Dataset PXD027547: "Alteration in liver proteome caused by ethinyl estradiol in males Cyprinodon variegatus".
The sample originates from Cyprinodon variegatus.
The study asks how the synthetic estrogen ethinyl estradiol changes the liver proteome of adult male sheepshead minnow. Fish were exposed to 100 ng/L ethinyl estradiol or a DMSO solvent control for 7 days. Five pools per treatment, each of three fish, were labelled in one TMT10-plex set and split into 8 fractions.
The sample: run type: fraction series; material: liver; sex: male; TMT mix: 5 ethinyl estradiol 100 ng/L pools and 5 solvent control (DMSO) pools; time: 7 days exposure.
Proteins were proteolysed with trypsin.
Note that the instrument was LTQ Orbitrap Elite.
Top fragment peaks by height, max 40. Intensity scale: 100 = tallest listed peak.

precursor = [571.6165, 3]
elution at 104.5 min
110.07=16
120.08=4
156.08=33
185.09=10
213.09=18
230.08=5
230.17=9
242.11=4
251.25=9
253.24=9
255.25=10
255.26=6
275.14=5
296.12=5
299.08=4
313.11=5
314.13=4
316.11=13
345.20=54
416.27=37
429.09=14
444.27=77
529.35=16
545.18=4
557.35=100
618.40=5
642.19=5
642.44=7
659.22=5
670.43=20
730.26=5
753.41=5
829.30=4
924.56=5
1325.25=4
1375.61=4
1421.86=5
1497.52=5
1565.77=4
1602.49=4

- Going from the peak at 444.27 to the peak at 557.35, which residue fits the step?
  A gap of 113.08 fits leucine or isoleucine (L/I), residue mass 113.08.

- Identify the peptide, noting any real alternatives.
  * (tmt)-DVLLPDTANDNC(cam)H (90%)

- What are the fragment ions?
  110.07 = imm(H), 156.08 = y1, 185.09 = int. PD-CO, 213.09 = int. PD, 230.08 = int. ND, 230.17 = cleaved tag, 296.12 = int. PDT-H2O, 314.13 = int. PDT, 316.11 = y2, 345.20 = b1, 416.27 = a2, 444.27 = b2, 529.35 = a3, 545.18 = y4, 557.35 = b3, 642.19 = y5-NH3, 642.44 = a4, 659.22 = y5, 670.43 = b4, 730.26 = y6